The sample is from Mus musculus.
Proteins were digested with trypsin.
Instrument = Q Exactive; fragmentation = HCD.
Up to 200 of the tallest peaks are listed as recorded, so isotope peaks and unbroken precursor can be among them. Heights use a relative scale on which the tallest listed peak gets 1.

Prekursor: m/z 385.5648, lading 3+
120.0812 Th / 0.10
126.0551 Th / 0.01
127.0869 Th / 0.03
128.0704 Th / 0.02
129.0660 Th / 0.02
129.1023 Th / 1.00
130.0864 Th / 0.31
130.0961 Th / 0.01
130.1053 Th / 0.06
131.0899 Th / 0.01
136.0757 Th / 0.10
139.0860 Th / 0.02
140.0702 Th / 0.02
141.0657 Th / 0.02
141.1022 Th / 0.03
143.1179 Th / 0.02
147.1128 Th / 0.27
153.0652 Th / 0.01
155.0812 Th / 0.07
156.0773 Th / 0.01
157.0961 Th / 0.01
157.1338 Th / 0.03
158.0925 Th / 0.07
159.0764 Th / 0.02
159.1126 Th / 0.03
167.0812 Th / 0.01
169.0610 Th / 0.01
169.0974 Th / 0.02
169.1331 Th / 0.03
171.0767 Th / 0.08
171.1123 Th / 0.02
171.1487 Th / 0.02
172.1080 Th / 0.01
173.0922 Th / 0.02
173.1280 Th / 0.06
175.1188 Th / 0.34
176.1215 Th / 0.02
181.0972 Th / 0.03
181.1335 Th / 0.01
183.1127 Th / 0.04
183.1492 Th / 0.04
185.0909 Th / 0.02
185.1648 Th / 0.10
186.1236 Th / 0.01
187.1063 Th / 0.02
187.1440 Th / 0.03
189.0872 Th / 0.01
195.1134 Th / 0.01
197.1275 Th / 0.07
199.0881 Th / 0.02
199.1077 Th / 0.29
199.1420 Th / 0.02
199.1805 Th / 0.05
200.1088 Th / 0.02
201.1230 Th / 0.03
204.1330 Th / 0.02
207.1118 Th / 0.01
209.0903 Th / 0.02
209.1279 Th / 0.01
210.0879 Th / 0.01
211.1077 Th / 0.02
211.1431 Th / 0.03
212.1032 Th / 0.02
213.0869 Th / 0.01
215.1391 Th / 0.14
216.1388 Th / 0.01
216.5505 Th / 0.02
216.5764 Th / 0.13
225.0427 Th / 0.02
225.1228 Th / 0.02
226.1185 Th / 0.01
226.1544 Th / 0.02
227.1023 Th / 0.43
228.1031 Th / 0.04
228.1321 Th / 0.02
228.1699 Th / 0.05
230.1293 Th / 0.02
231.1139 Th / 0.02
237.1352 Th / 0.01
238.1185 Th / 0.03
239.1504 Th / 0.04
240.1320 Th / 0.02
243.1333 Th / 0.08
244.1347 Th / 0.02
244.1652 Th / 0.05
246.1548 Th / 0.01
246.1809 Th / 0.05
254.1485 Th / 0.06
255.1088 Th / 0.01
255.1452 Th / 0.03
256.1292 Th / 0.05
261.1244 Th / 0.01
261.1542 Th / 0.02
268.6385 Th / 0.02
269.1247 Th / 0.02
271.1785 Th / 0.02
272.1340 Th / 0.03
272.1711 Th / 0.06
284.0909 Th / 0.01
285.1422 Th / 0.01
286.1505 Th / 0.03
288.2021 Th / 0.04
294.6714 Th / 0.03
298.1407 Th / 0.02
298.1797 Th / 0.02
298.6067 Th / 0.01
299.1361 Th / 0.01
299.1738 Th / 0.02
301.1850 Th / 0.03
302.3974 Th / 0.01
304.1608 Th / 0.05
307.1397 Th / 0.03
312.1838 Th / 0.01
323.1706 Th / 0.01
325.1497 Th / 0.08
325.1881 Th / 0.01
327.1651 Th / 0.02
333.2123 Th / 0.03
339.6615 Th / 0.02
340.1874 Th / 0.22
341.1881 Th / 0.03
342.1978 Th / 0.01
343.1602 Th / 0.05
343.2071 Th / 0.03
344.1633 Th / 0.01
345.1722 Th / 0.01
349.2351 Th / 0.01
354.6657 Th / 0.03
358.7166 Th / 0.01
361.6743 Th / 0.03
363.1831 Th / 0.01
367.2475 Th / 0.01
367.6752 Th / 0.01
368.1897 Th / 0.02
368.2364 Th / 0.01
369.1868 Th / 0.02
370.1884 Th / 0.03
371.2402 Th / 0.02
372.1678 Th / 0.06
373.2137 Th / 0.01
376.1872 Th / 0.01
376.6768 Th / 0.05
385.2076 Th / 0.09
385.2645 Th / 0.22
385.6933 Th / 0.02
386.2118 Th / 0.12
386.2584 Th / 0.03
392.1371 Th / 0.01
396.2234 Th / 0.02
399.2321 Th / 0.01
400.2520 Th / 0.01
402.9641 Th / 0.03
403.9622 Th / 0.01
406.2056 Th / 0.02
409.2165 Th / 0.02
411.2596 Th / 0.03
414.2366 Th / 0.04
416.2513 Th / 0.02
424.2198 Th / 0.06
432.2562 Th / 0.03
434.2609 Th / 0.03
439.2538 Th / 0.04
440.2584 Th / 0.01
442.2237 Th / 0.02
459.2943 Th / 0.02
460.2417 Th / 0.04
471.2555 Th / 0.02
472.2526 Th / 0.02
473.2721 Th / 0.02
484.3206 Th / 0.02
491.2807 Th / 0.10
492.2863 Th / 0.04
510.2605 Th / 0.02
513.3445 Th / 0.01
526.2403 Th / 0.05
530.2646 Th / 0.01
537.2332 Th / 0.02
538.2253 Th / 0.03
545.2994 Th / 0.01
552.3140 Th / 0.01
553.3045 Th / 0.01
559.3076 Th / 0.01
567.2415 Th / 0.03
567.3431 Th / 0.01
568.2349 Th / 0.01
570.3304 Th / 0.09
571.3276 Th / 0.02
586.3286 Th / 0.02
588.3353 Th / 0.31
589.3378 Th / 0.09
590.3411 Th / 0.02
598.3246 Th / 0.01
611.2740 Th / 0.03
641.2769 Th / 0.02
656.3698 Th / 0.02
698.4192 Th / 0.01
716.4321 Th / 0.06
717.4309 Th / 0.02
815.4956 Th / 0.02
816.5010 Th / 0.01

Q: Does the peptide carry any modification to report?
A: The answer is no.

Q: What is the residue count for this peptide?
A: The peptide is 11 residues long.

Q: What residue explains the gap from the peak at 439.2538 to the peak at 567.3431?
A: Measured gap 128.0893 versus residue mass 128.0950: a match to lysine (K).

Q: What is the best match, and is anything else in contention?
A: PELVKPGTSVK [confident]

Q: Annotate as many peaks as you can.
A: 129.1023 = y1-H2O | 130.0864 = y1-NH3 | 130.1053 = y1-H2O M+1 | 131.0899 = y1-NH3 M+1 | 147.1128 = y1 | 199.1077 = a2 | 200.1088 = a2 M+1 | 209.0903 = b2-H2O | 227.1023 = b2 | 228.1031 = b2 M+1 | 228.1699 = y2-H2O | 238.1185 = internal PGT-H2O | 246.1809 = y2 | 256.1292 = internal PGT | 294.6714 = y6 2+ | 333.2123 = y3 | 340.1874 = b3 | 341.1881 = b3 M+1 | 343.1602 = internal PGTS | 344.1633 = internal PGTS M+1 | 358.7166 = y7 2+ | 411.2596 = a4 | 416.2513 = y4-H2O | 434.2609 = y4 | 439.2538 = b4 | 440.2584 = b4 M+1 | 473.2721 = y5-H2O | 491.2807 = y5 | 492.2863 = y5 M+1 | 567.3431 = b5 | 570.3304 = y6-H2O | 588.3353 = y6 | 589.3378 = y6 M+1 | 590.3411 = y6 M+2 | 698.4192 = y7-H2O | 716.4321 = y7 | 717.4309 = y7 M+1 | 815.4956 = y8 | 816.5010 = y8 M+1

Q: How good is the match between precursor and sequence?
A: The error is +1.6 ppm relative to the theoretical m/z of 385.5642.

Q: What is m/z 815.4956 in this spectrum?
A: The peak at m/z 815.4956 is y8: the last 8 residues (VKPGTSVK), charge 1+.

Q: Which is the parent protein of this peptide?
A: IgA heavy chain variable region (K7TRK9), residues 1 to 11 (not unique: other genes encoding it, 2).

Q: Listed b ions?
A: b2, b3, b4 and b5.